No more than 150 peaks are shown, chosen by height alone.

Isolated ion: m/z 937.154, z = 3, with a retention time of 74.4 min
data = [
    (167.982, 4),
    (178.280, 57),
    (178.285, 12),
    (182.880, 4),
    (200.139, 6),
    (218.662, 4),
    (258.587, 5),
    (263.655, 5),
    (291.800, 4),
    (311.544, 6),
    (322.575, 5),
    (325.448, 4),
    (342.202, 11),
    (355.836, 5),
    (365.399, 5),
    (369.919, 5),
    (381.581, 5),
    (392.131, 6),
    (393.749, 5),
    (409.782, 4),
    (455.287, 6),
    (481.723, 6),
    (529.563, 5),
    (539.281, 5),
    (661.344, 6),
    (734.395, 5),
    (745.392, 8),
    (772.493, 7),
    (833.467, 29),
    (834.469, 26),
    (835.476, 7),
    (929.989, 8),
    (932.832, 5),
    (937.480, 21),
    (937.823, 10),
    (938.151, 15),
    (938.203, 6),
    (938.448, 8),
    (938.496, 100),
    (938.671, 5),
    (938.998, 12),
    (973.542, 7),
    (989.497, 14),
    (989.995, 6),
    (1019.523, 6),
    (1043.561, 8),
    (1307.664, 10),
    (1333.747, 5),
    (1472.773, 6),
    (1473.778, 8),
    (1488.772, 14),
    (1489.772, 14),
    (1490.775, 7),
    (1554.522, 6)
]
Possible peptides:
* RVSPFFVPM[+15.9949]MIPDM[+15.9949]ATGQISIALGAK [about even]
* RVSPFFVPMM[+15.9949]IPDM[+15.9949]ATGQISIALGAK [less likely]
Too few site-determining ions to place the modification firmly.
What each peak is, taking the likeliest candidate:
833.467	b7
834.469	b7 isotope
1489.772	y15 isotope
1488.772	y15
835.476	b7 2nd isotope
1490.775	y15 2nd isotope
772.493	y8
200.139	y2-H2O
661.344	b11 2+
539.281	b9 2+
734.395	b6

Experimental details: Material from Bacillus subtilis subsp. subtilis str. 168 was analysed. Digest: trypsin. The instrument was Orbitrap Fusion Lumos.